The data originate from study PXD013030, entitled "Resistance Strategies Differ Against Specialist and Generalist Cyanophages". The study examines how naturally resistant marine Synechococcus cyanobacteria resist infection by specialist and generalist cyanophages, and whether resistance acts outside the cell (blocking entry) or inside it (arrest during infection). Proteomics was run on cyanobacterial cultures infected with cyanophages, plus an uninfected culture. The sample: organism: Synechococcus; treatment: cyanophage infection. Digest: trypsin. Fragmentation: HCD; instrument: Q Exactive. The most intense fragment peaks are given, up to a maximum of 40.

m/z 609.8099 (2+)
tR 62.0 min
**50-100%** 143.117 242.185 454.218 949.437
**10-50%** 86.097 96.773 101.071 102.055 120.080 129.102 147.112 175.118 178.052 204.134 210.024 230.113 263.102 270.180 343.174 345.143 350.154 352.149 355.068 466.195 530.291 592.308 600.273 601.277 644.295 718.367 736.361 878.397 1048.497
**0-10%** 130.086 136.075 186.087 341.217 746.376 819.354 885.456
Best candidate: (+57.02)-IVAC(+57.02)STPTNAK (more likely than not)
Neutral mass: 1217.605 Da
What each peak is: 86.097 (imm(L/I)) | 129.102 (y1-H2O) | 130.086 (y1-NH3) | 143.117 (a1) | 147.112 (y1) | 186.087 (int. NA) | 242.185 (a2) | 270.180 (b2) | 341.217 (b3) | 530.291 (y5) | 718.367 (y7) | 878.397 (y8) | 949.437 (y9) | 1048.497 (y10)